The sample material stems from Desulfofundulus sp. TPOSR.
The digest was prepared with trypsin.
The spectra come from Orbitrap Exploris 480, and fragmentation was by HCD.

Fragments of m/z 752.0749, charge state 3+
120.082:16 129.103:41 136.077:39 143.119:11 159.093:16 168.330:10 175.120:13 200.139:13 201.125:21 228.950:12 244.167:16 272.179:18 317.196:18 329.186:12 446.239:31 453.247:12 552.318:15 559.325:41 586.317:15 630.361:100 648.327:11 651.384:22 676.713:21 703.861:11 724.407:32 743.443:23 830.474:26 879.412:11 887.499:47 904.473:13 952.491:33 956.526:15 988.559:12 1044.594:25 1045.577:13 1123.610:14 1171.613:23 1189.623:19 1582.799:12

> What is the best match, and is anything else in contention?
LGPGQVVWDIGSGTGSIAIEAAR (good)

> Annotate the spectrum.
143.119 is a2, 159.093 is imm W, 175.120 is y1, 201.125 is int(SI), 317.196 is y3, 329.186 is int(GSIA), 446.239 is y4, 453.247 is b5, 552.318 is b6, 559.325 is y5, 586.317 is y13-H2O 2+, 630.361 is y6, 651.384 is b7, 743.443 is y7, 830.474 is y8, 887.499 is y9, 952.491 is b9, 988.559 is y10, 1045.577 is y11, 1171.613 is y13-H2O, 1189.623 is y13